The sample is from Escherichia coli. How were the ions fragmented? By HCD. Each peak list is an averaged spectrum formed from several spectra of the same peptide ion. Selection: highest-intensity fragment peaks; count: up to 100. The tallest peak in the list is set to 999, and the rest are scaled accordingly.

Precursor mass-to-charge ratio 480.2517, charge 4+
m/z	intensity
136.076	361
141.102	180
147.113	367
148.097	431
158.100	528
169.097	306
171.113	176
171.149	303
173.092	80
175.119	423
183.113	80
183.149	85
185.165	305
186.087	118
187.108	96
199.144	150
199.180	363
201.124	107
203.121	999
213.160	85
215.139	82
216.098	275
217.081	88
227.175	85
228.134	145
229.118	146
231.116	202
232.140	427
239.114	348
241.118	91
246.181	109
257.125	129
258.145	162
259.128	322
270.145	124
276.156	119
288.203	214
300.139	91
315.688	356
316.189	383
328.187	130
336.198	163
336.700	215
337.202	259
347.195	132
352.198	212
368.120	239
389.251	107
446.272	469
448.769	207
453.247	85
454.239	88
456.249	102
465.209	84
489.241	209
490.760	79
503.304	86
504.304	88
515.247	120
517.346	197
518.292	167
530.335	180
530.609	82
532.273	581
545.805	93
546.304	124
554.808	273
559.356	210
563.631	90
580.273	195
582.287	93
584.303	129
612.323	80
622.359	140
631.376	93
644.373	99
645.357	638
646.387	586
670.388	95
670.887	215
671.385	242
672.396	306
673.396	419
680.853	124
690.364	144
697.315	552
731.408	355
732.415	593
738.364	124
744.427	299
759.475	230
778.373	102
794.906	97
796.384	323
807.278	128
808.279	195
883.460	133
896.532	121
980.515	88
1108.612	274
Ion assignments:
| m/z | ion |
|---|---|
| 147.113 | y1 |
| 517.346 | y4 |
| 646.387 | y5 |
| 759.475 | y6 |
| 896.532 | y7 |
| 448.769 | y7(2+) |
| 1108.612 | y9 |
| 554.808 | y9(2+) |
| 612.323 | y10(2+) |
| 680.853 | y11(2+) |
| 738.364 | y12(2+) |
| 794.906 | y13(2+) |
| 231.116 | b2 |
| 545.805 | y9-H2O(2+) |
| 546.304 | y9-NH3(2+) |
| 203.121 | a2 |
| 328.187 | int(VLD) |
| 368.120 | int(DHD) |
Proposed peptide: MVVLDHDPDHIETLRK (99%)
Mods: none | Formula: C83H136N24O26S | Calculated monoisotopic mass: 1916.9778 Da | Backbone bonds with an ion: 11 of 15 | From protein: Glutathione-regulated potassium-efflux system protein KefC (kefC, P03819) | Position in protein: 425-440 | Residues the ladder does not order: M1-V2, P8-D9, T13-R15